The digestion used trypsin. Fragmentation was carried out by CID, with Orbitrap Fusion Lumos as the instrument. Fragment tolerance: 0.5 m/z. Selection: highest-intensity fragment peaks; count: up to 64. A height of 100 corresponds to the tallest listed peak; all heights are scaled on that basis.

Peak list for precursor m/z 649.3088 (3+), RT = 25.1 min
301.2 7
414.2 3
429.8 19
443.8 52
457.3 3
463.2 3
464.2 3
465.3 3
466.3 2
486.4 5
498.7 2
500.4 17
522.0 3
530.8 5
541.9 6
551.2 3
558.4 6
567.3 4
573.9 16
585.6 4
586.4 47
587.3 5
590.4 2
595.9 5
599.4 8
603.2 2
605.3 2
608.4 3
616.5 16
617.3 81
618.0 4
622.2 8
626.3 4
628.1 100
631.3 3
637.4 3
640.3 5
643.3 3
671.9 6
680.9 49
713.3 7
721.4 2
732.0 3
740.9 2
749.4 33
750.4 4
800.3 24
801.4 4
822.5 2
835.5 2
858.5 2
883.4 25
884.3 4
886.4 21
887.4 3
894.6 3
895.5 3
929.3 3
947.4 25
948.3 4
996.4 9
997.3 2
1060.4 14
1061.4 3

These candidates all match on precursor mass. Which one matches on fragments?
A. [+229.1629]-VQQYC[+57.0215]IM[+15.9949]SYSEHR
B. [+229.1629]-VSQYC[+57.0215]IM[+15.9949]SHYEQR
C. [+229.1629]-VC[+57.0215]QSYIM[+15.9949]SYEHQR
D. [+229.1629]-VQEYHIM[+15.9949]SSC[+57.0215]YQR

Option: D; peptide: [+229.1629]-VQEYHIM[+15.9949]SSC[+57.0215]YQR.

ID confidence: 99%
Fragment annotation:
617.3 → b8++
443.8 → b5++
680.9 → y10++
586.4 → b3
749.4 → b4
947.4 → y7
800.3 → y6
886.4 → b5 or b12++
500.4 → b6++
573.9 → b7++
1060.4 → y8
599.4 → y9++
713.3 → y5
558.4 → a3
530.8 → y8++
587.3 → b3 M+1
948.3 → y7 M+1
626.3 → y4
750.4 → b4 M+1
801.4 → y6 M+1
1061.4 → y8 M+1
457.3 → b2
740.9 → b10++
822.5 → b11++